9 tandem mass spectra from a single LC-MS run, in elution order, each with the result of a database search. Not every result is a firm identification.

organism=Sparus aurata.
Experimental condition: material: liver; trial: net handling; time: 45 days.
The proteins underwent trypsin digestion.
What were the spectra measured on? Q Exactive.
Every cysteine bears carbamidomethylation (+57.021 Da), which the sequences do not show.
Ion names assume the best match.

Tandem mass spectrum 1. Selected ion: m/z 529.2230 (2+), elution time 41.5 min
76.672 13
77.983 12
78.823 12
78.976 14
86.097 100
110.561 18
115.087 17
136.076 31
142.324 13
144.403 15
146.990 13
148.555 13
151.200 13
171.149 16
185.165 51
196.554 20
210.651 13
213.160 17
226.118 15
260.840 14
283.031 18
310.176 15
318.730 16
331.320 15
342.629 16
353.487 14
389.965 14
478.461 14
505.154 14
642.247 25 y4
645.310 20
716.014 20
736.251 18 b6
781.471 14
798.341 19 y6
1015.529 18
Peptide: VCGVCCRF [0.90]
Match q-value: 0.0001; Observed mass: 1056.431 Da

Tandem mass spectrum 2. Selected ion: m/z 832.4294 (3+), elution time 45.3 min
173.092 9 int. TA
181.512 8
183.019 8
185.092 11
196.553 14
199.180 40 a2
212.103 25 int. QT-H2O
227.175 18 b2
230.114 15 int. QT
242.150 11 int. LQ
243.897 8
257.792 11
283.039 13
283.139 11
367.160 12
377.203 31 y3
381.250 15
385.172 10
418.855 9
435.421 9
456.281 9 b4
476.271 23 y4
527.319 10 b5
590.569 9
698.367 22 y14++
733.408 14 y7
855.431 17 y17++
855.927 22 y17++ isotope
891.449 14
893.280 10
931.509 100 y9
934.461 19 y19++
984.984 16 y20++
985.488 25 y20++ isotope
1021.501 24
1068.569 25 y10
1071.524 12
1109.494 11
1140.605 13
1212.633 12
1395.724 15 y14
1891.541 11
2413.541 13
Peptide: LLQTATSAAQDGQAAHPTGTVVTEK [0.90]
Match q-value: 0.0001; Observed mass: 2494.266 Da

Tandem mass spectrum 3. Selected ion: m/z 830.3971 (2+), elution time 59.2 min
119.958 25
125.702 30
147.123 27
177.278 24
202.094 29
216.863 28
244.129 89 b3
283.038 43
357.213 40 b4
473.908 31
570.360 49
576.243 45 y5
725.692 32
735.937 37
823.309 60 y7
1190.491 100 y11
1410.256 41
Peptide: TAAILPNGVSCPDGCK [0.90]
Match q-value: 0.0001; Observed mass: 1658.780 Da

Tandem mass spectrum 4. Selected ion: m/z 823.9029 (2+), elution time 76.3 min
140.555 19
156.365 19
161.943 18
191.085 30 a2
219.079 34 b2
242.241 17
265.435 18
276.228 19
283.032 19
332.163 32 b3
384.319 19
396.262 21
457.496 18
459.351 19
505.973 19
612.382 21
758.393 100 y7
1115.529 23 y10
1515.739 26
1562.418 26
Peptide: M[Oxidation]AISINQDPMGIQGR [0.90]
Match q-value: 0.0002; Observed mass: 1645.791 Da

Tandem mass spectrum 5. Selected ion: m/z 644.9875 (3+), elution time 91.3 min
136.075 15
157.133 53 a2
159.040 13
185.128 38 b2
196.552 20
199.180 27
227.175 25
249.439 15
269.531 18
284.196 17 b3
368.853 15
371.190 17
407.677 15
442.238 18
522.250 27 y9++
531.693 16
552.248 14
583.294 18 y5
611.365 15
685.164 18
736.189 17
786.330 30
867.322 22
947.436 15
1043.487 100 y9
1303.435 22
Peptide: ALVSTISSMPFSEAEAHR [0.60]; something unlisted [0.40]
Observed mass: 1931.941 Da

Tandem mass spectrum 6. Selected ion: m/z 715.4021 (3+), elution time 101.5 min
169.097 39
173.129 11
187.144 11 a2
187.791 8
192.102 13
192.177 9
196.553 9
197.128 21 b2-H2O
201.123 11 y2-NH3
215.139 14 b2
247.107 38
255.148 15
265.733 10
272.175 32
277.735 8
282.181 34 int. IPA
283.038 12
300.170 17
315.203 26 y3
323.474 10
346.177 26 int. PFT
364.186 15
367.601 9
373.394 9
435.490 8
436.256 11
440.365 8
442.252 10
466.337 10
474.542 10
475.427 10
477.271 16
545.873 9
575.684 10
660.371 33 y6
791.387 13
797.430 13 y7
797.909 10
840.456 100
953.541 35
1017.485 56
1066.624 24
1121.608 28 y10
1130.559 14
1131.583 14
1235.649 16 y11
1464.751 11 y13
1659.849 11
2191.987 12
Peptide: ITIPALATQNPNIHPFTPAK [0.90]
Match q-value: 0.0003; Observed mass: 2143.184 Da
Probably co-isolated: YTVIIPEQLTPR [z=2] - b3 at 364.186 | b4 at 477.271 | y7 at 840.456 | y8 at 953.541 | y9 at 1066.624

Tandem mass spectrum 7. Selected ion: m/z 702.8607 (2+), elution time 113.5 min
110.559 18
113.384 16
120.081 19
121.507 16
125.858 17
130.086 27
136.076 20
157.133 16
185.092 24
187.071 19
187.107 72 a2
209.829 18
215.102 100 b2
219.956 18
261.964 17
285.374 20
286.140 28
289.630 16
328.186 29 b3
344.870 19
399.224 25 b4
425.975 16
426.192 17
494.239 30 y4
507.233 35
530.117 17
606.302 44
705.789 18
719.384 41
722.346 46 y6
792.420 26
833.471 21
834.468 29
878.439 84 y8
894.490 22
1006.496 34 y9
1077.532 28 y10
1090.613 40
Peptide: DVLAQGVLDSMTR [0.99]
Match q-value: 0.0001; Observed mass: 1403.707 Da
Probably co-isolated: GDIGEVLLVGGMSR [z=2] - b3 at 286.140 | y5 at 507.233 | y6 at 606.302 | y7 at 719.384

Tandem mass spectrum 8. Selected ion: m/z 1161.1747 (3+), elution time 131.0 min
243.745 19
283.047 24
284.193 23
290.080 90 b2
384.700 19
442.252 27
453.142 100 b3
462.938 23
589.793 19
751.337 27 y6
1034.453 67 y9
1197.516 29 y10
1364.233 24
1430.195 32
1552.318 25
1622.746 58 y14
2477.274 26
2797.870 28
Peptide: CEYLMEFTTPAVCQEPQSLYPDAHDHTEL [0.60]; something unlisted [0.40]
Observed mass: 3480.502 Da

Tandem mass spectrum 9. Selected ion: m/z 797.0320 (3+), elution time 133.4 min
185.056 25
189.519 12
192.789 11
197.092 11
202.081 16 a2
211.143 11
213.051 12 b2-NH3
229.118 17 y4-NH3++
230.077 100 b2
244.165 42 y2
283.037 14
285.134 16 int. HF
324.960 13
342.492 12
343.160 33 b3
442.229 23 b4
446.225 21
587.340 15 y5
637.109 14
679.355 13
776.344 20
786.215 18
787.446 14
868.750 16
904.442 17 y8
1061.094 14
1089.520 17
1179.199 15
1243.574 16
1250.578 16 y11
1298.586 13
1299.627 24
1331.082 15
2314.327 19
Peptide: DNIVSYYHFSCVMADIETPK [0.90]
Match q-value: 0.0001; Observed mass: 2388.074 Da